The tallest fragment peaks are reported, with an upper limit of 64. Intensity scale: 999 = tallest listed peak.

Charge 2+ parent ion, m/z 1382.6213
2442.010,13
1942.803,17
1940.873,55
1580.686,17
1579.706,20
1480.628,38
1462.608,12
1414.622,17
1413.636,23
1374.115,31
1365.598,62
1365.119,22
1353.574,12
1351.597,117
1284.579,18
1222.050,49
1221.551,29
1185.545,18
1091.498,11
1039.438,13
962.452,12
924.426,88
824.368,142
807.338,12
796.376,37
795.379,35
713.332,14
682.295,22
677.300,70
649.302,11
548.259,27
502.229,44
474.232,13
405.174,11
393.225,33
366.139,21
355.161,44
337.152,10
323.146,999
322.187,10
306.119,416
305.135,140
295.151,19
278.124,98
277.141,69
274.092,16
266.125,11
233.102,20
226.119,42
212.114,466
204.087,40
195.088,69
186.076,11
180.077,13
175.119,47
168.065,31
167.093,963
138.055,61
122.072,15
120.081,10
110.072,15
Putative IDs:
1) (cam)-HQPQEFPTYVEPTNDEIC(cam)EAFR (0.45)
2) H(cam)QPQEFPTYVEPTNDEIC(cam)EAFR (0.40)
The peaks do not settle the modification site.
Assigned peaks for the first candidate:
2442.010,13 = none
1942.803,17 = none
1940.873,55 = y16
1580.686,17 = none
1579.706,20 = y13
1480.628,38 = y12
1462.608,12 = none
1414.622,17 = none
1413.636,23 = b11
1374.115,31 = precursor-17^2
1365.598,62 = none
1365.119,22 = none
1353.574,12 = none
1351.597,117 = y11
1284.579,18 = none
1222.050,49 = y20^2 13C
1221.551,29 = y20^2
1185.545,18 = b9
1091.498,11 = none
1039.438,13 = none
962.452,12 = none
924.426,88 = y7
824.368,142 = b6
807.338,12 = b6-17
796.376,37 = a6
795.379,35 = y6
713.332,14 = none
682.295,22 = y5
677.300,70 = b5
649.302,11 = a5
548.259,27 = b4
502.229,44 = internal PQEF
474.232,13 = none
405.174,11 = internal QEF
393.225,33 = y3
366.139,21 = none
355.161,44 = internal PQE
337.152,10 = internal PQE-18
323.146,999 = b2
322.187,10 = y2
306.119,416 = b2-17
305.135,140 = b2-18
295.151,19 = a2
278.124,98 = none
277.141,69 = none
274.092,16 = none
266.125,11 = none
233.102,20 = none
226.119,42 = internal QP
212.114,466 = none
204.087,40 = none
195.088,69 = b1
186.076,11 = none
180.077,13 = none
175.119,47 = y1
168.065,31 = none
167.093,963 = a1
138.055,61 = none
122.072,15 = none
120.081,10 = F immonium
110.072,15 = H immonium

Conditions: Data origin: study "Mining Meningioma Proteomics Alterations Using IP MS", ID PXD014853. Sample source (organism): Homo sapiens. Interaction partners of Annexin A2 (ANXA2) were sought in meningioma brain tumor tissue by immunoprecipitation with an ANXA2-specific antibody followed by LC-MS/MS. This belongs to a larger proteomics study of meningioma grades versus non-tumor controls. Sample details: material: brain tumor tissue lysate; treatment: immunoprecipitation with anti-ANXA2 antibody; extract: ANXA2 immunoprecipitate, SDS-PAGE separated. Cleaved with trypsin. Mass spectrometer: Q Exactive. Fragmentation method: HCD.